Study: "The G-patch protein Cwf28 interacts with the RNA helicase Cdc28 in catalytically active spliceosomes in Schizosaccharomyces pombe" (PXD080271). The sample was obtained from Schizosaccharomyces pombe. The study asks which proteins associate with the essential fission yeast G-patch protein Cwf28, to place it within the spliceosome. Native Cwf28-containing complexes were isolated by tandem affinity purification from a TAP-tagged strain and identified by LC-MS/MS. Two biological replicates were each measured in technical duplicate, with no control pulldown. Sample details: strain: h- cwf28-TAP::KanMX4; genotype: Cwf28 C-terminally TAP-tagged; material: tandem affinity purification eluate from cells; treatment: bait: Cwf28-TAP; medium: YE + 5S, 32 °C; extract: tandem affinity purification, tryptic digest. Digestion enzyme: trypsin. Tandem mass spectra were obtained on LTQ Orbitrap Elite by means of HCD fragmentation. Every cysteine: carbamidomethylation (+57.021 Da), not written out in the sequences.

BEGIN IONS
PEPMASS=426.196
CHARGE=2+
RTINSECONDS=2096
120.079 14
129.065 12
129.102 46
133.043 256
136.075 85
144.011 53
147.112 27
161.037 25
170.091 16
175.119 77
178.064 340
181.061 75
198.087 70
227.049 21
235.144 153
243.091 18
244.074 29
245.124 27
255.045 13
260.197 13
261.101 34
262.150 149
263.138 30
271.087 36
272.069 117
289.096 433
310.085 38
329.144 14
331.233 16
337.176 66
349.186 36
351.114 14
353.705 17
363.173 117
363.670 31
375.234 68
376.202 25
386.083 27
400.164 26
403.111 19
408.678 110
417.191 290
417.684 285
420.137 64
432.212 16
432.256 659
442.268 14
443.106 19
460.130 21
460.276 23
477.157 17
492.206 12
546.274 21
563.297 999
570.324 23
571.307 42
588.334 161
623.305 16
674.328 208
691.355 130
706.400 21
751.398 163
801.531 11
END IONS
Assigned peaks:
133.04: a1+
175.12: y1+
245.12: y2-NH3+
261.10: a2+
262.15: y2+
271.09: b2-H2O+
272.07: b2-NH3+
289.10: b2+
337.18: y6-H2O++
375.23: y3+
403.11: b3-NH3+
417.19: parent-H2O++
417.68: parent-NH3++
420.14: b3+
432.26: y4+
460.13: b4-NH3+
477.16: b4+
546.27: y5-NH3+
563.30: y5+
674.33: y6-NH3+
691.36: y6+
Suggested sequence: CQMGLSR (prob. 98%)
Modifications: only the fixed ones; Calculated mass: 850.3789 Da; Explained intensity: 66%; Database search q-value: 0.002; Measured neutral mass: 850.377 Da; Residues whose order the peaks leave open: none